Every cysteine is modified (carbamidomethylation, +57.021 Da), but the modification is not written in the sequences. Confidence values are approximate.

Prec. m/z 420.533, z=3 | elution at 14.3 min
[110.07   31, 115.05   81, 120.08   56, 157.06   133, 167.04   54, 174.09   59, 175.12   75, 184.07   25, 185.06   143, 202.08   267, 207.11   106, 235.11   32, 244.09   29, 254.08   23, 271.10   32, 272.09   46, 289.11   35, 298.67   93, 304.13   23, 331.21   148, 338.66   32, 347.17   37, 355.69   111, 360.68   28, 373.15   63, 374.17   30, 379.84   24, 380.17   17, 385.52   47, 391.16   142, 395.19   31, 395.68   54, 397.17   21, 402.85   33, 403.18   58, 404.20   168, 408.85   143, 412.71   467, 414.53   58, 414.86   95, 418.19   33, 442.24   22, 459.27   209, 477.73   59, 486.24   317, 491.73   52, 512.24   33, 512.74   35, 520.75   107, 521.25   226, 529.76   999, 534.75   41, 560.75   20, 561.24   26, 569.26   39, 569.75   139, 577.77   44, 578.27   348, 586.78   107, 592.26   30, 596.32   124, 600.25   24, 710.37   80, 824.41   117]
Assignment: SNSFNNHQGVR [confident, 99%]
Calculated monoisotopic mass: 1258.5803 Da
Matched intensity: 76%
Neutral mass: 1258.577 Da
Assigned peaks:
[110.07   31 H immonium, 115.05   81 ?, 120.08   56 F immonium, 157.06   133 ?, 167.04   54 ?, 174.09   59 a2, 175.12   75 y1, 184.07   25 b2-H2O, 185.06   143 b2-NH3, 202.08   267 b2, 207.11   106 int. SF-CO, 235.11   32 int. SF, 244.09   29 ?, 254.08   23 ?, 271.10   32 b3-H2O, 272.09   46 b3-NH3, 289.11   35 b3, 298.67   93 y5^2, 304.13   23 ?, 331.21   148 y3, 338.66   32 ?, 347.17   37 y6-NH3^2, 355.69   111 y6^2, 360.68   28 ?, 373.15   63 ?, 374.17   30 ?, 379.84   24 ?, 380.17   17 ?, 385.52   47 ?, 391.16   142 ?, 395.19   31 ?, 395.68   54 ?, 397.17   21 ?, 402.85   33 ?, 403.18   58 ?, 404.20   168 y7-NH3^2, 408.85   143 ?, 412.71   467 y7^2, 414.53   58 parent-H2O^3, 414.86   95 parent-NH3^3, 418.19   33 ?, 442.24   22 y4-NH3, 459.27   209 y4, 477.73   59 y8-NH3^2, 486.24   317 y8^2, 491.73   52 ?, 512.24   33 ?, 512.74   35 ?, 520.75   107 y9-H2O^2, 521.25   226 y9-NH3^2, 529.76   999 y9^2, 534.75   41 ?, 560.75   20 ?, 561.24   26 ?, 569.26   39 ?, 569.75   139 ?, 577.77   44 y10-H2O^2, 578.27   348 y10-NH3^2, 586.78   107 y10^2, 592.26   30 ?, 596.32   124 y5, 600.25   24 ?, 710.37   80 y6, 824.41   117 y7]

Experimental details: Sample details: run type: standard. Ion dissociation was performed by HCD. Sample: chemically synthesised peptides.